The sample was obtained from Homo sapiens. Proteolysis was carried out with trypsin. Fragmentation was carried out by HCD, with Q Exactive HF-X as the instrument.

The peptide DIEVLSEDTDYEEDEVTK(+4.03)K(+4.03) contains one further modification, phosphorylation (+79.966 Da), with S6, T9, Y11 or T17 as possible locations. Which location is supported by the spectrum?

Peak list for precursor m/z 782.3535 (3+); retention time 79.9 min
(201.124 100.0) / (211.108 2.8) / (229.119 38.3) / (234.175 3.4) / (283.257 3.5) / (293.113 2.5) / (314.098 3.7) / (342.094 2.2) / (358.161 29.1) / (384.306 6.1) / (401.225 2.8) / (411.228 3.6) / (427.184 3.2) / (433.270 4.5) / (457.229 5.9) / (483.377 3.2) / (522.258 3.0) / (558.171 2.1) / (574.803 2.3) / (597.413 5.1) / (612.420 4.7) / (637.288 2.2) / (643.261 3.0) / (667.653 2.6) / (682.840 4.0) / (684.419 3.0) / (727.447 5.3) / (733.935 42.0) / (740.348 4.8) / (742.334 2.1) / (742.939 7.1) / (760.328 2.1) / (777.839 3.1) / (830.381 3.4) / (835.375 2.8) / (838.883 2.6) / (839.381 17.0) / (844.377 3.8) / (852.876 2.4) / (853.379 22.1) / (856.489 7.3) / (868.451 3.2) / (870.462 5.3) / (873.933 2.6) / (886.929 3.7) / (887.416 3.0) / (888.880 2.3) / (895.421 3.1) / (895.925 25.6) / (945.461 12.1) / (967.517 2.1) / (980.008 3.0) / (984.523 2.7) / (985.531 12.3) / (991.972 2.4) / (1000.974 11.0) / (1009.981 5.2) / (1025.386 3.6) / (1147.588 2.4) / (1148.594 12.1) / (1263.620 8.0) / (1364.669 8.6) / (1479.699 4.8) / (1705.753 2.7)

The modification lies on S6, hence DIEVLS(+79.97)EDTDYEEDEVTK(+4.03)K(+4.03). S6, not T9, is consistent with y12 2+ at 740.348, y11 at 1364.669 and y12 at 1479.699. y9 at 1148.594, y10 at 1263.620 and y11 at 1364.669 can be matched with the modification on S6, but not with it on Y11. The observation of y8 at 985.531, y9 at 1148.594 and y11 at 1364.669 is consistent with S6 and inconsistent with T17.

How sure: very high, 99%
Peak labels: [(201.124, "a2"), (229.119, "b2"), (358.161, "b3"), (895.925, "y15-H3PO4 2+"), (839.381, "y14-H3PO4 2+"), (985.531, "y8"), (1148.594, "y9"), (945.461, "y16-H3PO4 2+"), (1364.669, "y11"), (1263.620, "y10"), (856.489, "y7"), (384.306, "y3"), (457.229, "b4"), (727.447, "y6"), (1009.981, "y17-H3PO4 2+"), (740.348, "y12 2+"), (1479.699, "y12"), (612.420, "y5"), (682.840, "y11 2+"), (283.257, "y2"), (234.175, "TK(+4.03) internal"), (483.377, "y4"), (211.108, "b2-H2O"), (293.113, "YE internal"), (574.803, "y9 2+"), (967.517, "y8-H2O")]